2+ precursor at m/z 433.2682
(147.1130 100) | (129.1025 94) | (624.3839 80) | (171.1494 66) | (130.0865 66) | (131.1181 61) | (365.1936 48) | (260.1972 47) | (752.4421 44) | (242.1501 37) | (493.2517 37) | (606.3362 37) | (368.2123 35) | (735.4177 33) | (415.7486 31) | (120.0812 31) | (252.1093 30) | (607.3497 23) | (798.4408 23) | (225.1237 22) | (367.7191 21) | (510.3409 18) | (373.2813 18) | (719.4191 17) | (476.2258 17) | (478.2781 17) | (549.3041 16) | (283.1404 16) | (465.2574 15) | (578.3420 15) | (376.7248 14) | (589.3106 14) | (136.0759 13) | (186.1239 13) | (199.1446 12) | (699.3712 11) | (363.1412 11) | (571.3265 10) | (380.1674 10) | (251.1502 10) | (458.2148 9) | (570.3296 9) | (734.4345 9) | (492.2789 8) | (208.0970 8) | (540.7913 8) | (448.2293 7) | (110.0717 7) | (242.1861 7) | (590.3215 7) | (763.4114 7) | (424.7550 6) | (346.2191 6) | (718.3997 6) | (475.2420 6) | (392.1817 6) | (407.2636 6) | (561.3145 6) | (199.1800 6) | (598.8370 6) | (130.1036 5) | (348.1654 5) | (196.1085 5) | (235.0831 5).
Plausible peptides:
1. LQNHILK (moderate, 70%)
2. LQNIHLK (very low, 5%)
3. another sequence or form (very low, 25%)
The order of two neighbouring residues is in doubt.
Neutral mass: 864.522 Da
Marked peaks under the best match: [(110.0717, "imm. H"), (129.1025, "y1-H2O"), (130.0865, "y1-NH3"), (147.1130, "y1"), (225.1237, "b2-NH3"), (242.1501, "b2"), (242.1861, "y2-H2O"), (251.1502, "HI internal"), (252.1093, "NH internal"), (260.1972, "y2"), (365.1936, "NHI internal"), (368.2123, "y6-NH3++"), (373.2813, "y3"), (376.7248, "y6++"), (380.1674, "QNH internal"), (424.7550, "prec-NH3++"), (465.2574, "a4"), (475.2420, "b4-H2O"), (476.2258, "b4-NH3"), (478.2781, "NHIL internal"), (493.2517, "b4"), (510.3409, "y4"), (578.3420, "a5"), (589.3106, "b5-NH3"), (606.3362, "b5"), (624.3839, "y5"), (719.4191, "b6"), (735.4177, "y6-NH3"), (752.4421, "y6")]
Looks chimeric with: VVNGKVEYFLK, 3+, precursor 432.58. Ions: b2 199.1446, y3 407.2636, y4 570.3296, y5 699.3712, y6 798.4408

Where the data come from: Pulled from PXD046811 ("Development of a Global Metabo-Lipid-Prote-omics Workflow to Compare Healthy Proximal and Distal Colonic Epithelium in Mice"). In terms of species, the sample is from Mus musculus. Recorded for this sample: genotype: wild type; health: healthy. The digest was prepared with trypsin. Instrument = Q Exactive HF-X; fragmentation = HCD.